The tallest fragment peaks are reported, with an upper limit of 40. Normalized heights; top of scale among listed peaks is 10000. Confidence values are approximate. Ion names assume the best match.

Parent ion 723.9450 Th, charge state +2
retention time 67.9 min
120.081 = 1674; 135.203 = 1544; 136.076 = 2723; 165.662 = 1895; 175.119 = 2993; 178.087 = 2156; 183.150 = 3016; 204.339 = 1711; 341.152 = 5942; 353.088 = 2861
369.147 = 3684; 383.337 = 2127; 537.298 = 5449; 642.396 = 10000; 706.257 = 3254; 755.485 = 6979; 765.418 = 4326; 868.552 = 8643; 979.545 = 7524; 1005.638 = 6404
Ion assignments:
| m/z | ion |
|---|---|
| 642.40 | y(6) |
| 868.55 | y(8) |
| 755.49 | y(7) |
| 1005.64 | y(9) |
| 175.12 | y(1) |
Best candidate: QTVLHLIPSGILR
Probability correct: 0.90
Modified residues: none
Molecular formula: C66H115N19O17
Precursor mass error: +2.5 ppm
Matched intensity: 41%
Backbone bonds with an ion: 5 of 12
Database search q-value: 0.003

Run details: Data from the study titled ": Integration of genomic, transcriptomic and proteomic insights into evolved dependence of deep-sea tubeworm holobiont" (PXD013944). Conditions of this sample: organism: Paraescarpia echinospica with endosymbiont; material: trophosome; setting: deep-sea cold seep. Enzyme: trypsin. Measurements were performed with LTQ Orbitrap as the instrument.